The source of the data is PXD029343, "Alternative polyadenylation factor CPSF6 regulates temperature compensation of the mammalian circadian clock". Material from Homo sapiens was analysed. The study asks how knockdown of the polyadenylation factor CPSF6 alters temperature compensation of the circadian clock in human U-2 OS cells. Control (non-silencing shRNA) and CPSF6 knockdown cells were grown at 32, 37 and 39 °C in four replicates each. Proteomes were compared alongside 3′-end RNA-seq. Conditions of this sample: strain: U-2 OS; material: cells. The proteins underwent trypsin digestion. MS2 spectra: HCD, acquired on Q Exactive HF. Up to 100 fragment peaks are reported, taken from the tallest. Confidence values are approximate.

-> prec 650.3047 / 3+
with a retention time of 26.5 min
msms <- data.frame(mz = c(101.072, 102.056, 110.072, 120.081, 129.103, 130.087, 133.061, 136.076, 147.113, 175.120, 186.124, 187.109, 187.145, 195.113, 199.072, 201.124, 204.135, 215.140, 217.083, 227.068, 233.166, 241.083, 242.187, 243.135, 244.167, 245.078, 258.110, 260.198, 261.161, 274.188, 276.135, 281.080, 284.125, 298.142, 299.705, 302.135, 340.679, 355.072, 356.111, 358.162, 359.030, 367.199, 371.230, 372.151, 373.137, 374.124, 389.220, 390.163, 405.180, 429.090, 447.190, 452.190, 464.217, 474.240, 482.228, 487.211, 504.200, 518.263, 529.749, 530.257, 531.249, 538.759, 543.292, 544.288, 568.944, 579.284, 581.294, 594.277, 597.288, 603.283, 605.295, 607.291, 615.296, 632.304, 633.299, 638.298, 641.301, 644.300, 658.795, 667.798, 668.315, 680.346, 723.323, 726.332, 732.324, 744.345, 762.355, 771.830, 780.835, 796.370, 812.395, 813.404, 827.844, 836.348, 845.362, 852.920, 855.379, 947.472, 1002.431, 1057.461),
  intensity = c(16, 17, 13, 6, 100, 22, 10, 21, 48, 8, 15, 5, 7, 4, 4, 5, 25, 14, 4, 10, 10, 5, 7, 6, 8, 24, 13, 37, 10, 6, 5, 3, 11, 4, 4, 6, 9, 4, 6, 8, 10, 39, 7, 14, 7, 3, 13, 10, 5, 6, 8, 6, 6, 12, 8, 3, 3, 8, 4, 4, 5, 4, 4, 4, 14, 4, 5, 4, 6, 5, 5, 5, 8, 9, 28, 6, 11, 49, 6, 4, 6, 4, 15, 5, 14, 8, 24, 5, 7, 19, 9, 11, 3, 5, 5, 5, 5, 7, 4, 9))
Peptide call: EDLKEEEEGKEEDEIK
Chance of being right: 99%
Error: +6.5 ppm; Taxon: Homo sapiens; Precursor neutral mass: 1947.892 Da; Residues the ladder does not order: G9-K10
Peak labels: y1-H2O (129.103); parent-H2O+++ (644.300); y1 (147.113); y2 (260.198); b2 (245.078); y6 (762.355); y1-NH3 (130.087); y13++ (796.370); a1 (102.056); b12++ (723.323); internal GK (186.124); internal EI-CO (215.140); y12++ (732.324); y14+++ (568.944); y8++ (474.240); b2-H2O (227.068); b5 (615.296); b6 (744.345); b3 (358.162); b13++ (780.835); y2-H2O (242.187); y3-H2O (371.230); y8 (947.472); internal EI (243.135); b11++ (658.795); internal EED-H2O (356.111); b5-H2O (597.288); b7-H2O (855.379); y15+++ (607.291); y13+++ (531.249); b13-H2O++ (771.830); b14-H2O++ (836.348); y14++ (852.920); b14++ (845.362); b6-H2O (726.332); y10++ (603.283); a2 (217.083); y9++ (538.759); b8 (1002.431); y11++ (667.798); b10++ (594.277); internal EED (374.124)